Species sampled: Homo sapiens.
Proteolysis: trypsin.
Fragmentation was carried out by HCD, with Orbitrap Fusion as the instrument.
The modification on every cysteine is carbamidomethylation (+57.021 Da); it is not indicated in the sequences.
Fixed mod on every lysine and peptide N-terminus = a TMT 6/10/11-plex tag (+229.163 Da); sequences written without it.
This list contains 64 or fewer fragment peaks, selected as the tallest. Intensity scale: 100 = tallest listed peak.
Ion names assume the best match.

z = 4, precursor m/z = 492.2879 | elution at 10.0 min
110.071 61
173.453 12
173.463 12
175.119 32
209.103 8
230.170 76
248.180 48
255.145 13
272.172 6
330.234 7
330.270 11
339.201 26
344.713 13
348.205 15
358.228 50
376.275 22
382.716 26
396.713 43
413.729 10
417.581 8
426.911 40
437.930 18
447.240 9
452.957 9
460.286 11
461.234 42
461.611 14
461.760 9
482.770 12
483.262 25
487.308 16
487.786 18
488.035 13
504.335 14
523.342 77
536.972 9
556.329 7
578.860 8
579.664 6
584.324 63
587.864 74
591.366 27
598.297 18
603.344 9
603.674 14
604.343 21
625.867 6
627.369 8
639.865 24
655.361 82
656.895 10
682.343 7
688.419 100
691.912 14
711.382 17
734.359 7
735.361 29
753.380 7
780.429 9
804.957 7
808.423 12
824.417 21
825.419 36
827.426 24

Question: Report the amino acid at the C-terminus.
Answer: Lysine [K].

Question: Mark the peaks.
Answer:
y1	376.275
y2	504.335
y3	591.366
y4	688.419
y4^2	344.713
y5^2	523.342
y6^2	587.864
y7^3	437.930
y8^2	691.912
y8^3	461.611
y10^2	804.957
y10^3	536.972
b1	358.228
b3	584.324
b4	655.361
b5^2	396.713
b6^2	461.234
b7^2	639.865
b7^3	426.911
y2-17	487.308
y6-18^2	578.860
a1	330.234
a3	556.329
a4	627.369
precursor-18^4	487.786
precursor-17^4	488.035
int. AH	209.103
imm. H	110.071
cleaved tag	230.170

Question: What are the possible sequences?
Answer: QPEAHEKPSQK (confidence 0.99)

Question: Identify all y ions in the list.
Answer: y1, y2, y3, y4, y5, y6, y7, y8 and y10.

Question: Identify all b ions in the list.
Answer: b1, b3, b4, b5, b6 and b7.

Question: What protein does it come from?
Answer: Coiled-coil domain-containing protein 180 (CCDC180, Q9P1Z9), residues 652 to 662.

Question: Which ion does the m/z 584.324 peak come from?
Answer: m/z 584.324 represents b3, namely the first 3 residues (QPE), charge 1+.